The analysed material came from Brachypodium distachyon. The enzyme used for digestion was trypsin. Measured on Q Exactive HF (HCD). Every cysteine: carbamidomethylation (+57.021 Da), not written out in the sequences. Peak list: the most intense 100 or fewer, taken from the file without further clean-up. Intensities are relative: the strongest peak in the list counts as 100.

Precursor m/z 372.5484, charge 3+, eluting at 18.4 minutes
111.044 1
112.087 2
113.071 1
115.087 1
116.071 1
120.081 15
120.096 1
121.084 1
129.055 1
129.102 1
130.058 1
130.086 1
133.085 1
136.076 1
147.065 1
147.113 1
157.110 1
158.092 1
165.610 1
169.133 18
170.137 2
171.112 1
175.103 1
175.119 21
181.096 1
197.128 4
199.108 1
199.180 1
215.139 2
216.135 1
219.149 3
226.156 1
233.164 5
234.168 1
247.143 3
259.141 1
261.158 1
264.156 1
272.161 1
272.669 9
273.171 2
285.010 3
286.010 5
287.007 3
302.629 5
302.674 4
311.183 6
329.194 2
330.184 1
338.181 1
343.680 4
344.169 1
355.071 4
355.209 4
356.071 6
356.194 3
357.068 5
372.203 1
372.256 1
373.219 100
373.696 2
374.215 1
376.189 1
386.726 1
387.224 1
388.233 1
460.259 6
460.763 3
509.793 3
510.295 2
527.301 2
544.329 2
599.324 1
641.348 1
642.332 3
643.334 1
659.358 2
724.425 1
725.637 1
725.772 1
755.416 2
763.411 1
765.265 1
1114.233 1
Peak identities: 175.119 [y1], 544.329 [y5], 272.669 [y5²⁺], 659.358 [y6], 330.184 [y6²⁺], 386.726 [y7²⁺], 460.259 [y8²⁺], 509.793 [y9²⁺], 197.128 [b2], 157.110 [y1-H2O], 158.092 [y1-NH3], 527.301 [y5-NH3], 264.156 [y5-NH3²⁺], 641.348 [y6-H2O], 642.332 [y6-NH3], 755.416 [y7-NH3], 169.133 [a2], 219.149 [internal VF-CO], 233.164 [internal FL-CO], 247.143 [internal VF], 261.158 [internal FL], 376.189 [internal FLD], 112.087 [R-NH3 immonium], 120.081 [F immonium], 121.084 [F immonium 13C], 170.137 [a2 13C], 234.168 [internal FL-CO 13C], 273.171 [y5²⁺ 13C], 387.224 [y7²⁺ 13C], 460.763 [y8²⁺ 13C], 510.295 [y9²⁺ 13C], 643.334 [y6-NH3 13C]
Sequence: PVFLDGGVRR, very high, 99%
Elemental formula: C50H82N16O13
Calculated monoisotopic mass: 1114.6247 Da
Mass error: -1.2 ppm
Cleavages seen: 6 of 9
Peptide ends: one end was not made by the enzyme
Stretches of unproven order: G6-R9